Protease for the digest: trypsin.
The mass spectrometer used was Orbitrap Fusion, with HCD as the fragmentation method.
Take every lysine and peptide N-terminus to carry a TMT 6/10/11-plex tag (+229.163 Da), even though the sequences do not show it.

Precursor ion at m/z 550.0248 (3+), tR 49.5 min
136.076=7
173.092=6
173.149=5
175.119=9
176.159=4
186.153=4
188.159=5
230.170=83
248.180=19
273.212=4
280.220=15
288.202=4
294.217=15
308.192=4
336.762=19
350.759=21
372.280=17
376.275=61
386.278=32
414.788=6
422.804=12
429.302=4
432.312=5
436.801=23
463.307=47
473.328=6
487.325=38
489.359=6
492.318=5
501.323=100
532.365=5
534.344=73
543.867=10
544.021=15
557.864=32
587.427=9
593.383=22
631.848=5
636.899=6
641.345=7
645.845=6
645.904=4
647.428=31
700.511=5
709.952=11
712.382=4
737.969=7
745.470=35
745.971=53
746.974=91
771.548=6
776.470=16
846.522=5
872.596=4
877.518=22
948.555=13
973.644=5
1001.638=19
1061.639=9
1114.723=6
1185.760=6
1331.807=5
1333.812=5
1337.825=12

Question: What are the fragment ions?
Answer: y1 = 376.28 | y2 = 463.31 | y3 = 534.34 | y4 = 647.43 | y5 = 776.47 | y6 = 877.52 | y7 = 948.56 | y8 = 1061.64 | b1 = 587.43 | b1 2+ = 294.22 | b2 = 700.51 | b2 2+ = 350.76 | b3 = 771.55 | b3 2+ = 386.28 | b4 = 872.60 | b4 2+ = 436.80 | b5 = 1001.64 | b5 2+ = 501.32 | b6 = 1114.72 | b6 2+ = 557.86 | b7 = 1185.76 | b7 2+ = 593.38 | b8 2+ = 636.90 | b5-H2O 2+ = 492.32 | a5 = 973.64 | p-H2O 3+ = 544.02 | int. AT = 173.09 | intact tag = 230.17

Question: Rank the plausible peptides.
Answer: KLATEIASK
ID confidence: very high, 99%

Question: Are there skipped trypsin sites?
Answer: Missed cleavage count: 1; located after K1.

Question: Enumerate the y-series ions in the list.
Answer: y1, y2, y3, y4, y5, y6, y7 and y8.

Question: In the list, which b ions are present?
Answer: b1, b2, b3, b4, b5, b6, b7 and b8.